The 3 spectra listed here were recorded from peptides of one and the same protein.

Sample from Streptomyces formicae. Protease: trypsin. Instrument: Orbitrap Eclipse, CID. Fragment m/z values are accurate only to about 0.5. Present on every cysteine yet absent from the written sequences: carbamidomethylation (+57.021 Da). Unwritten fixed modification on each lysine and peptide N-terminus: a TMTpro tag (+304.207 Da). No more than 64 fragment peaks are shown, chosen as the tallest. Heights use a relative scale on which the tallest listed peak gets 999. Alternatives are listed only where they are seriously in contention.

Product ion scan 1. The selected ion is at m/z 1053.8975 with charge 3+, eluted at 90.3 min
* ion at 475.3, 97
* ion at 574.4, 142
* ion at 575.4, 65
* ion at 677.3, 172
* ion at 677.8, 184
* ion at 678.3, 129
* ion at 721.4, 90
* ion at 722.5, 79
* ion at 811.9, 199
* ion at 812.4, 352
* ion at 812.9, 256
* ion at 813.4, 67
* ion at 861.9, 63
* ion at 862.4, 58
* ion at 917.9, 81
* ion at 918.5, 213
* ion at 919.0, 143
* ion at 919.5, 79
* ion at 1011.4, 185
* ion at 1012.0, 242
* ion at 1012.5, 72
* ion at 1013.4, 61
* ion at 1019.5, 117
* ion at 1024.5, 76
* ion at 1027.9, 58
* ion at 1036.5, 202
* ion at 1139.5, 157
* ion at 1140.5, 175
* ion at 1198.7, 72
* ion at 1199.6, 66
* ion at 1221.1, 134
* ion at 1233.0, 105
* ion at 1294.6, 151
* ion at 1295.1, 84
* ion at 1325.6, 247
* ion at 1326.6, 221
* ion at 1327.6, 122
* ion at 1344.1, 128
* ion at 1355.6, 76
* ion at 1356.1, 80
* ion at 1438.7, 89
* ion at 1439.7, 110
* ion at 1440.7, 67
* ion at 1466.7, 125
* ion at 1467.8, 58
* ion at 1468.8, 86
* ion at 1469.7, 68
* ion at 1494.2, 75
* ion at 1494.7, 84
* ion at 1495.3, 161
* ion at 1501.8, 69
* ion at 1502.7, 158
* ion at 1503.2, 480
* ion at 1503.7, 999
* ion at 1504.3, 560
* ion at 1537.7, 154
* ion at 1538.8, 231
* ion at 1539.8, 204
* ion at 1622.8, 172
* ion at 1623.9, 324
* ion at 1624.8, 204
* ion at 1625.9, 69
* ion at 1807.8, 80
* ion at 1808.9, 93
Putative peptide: GIVFSSEDADIVPGDTNGLRDVFK
Match confidence: firm, 99%
What each peak is: b2+ 475.3, b3+ 574.4, b3+ M+1 575.4, y9++ 677.8, b4+ 721.4, y12++ 811.9, y4+ 812.4, y13++ 861.9, y14++ 918.5, b17++ or y16++ 1011.4, b7+ 1024.5, b8+ 1139.5, b10+ 1325.6, b10+ M+1 1326.6, b23++ 1355.6, b11+ 1438.7, y10+ 1468.8, y10+ M+1 1469.7, b12+ 1537.7, y12+ 1622.8

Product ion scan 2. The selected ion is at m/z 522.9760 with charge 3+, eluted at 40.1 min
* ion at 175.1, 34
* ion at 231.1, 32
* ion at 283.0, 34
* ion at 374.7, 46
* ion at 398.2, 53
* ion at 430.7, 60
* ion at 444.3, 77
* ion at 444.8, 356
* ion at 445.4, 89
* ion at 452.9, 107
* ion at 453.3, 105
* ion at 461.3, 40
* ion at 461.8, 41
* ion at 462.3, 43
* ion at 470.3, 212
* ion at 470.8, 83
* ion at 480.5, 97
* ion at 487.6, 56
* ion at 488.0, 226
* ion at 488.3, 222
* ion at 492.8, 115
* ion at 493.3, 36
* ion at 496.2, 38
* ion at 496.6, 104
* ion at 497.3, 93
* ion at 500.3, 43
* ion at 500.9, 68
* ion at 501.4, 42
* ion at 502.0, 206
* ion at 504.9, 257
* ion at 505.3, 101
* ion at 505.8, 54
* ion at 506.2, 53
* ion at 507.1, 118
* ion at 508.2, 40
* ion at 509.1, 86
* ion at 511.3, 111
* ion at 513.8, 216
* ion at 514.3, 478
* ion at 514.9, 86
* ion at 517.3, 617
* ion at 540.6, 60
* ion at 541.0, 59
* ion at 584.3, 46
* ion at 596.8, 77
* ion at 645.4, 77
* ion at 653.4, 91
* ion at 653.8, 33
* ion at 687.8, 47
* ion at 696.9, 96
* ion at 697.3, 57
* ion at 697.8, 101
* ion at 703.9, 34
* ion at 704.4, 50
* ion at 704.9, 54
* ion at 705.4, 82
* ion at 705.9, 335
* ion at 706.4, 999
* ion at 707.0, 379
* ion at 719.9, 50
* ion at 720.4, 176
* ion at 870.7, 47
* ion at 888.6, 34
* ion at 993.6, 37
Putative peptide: RLPGGHAQALSR
Match confidence: good, 95%
What each peak is: y1+ 175.1, b1++ 231.1, b6-H2O++ 452.9, b1+ 461.3, b6++ 461.8, b7-H2O++ or y10-H2O++ 488.3, y10++ or b7++ 497.3, precursor-H2O+++ 517.3, b9++ 596.8, y6+ 645.4, b10++ or b3-H2O+ 653.4, b11++ 696.9

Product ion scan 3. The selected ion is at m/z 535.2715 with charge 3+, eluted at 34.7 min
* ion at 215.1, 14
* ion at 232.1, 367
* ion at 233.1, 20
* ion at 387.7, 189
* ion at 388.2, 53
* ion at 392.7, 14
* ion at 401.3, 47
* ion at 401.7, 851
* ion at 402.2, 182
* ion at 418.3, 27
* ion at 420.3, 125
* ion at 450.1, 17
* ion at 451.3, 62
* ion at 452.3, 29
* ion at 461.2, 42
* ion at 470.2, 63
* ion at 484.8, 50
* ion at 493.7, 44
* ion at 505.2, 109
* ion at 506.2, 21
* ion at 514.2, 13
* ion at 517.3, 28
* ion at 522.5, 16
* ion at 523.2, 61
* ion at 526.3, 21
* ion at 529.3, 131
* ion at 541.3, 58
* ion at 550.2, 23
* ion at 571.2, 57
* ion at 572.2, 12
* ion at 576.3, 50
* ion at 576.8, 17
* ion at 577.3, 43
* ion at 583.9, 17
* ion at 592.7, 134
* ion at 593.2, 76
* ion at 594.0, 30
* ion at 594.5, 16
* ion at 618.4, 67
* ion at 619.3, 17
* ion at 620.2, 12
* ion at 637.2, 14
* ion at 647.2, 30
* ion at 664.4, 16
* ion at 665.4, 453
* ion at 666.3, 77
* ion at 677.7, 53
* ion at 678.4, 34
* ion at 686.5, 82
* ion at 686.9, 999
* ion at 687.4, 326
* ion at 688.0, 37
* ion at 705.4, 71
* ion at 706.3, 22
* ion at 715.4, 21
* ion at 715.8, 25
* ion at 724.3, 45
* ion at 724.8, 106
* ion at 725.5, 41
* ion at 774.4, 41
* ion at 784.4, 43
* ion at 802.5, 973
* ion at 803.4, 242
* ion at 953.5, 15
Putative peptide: DSSAHPSISADGR
Match confidence: firm, 99%
What each peak is: y2+ 232.1, y8++ or b5++ 401.7, y4+ 418.3, b1+ 420.3, y9++ 470.2, b7++ 493.7, y5+ 505.2, y5+ M+1 506.2, precursor-H2O+++ 529.3, b3-H2O+ 576.3, y12++ 592.7, y6+ 618.4, y6+ M+1 619.3, b4+ 665.4, b4+ M+1 666.3, b11++ 686.9, y7+ 705.4, y7+ M+1 706.3, b12++ 715.4, a5+ 774.4, y8+ or b5+ 802.5

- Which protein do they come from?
  Protein TolB (KY5_5698, A0A291QGS9).

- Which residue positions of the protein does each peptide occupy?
  DSSAHPSISADGR (159-171), RLPGGHAQALSR (283-294), GIVFSSEDADIVPGDTNGLRDVFK (337-360).

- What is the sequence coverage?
  49 of 364 residues (13%).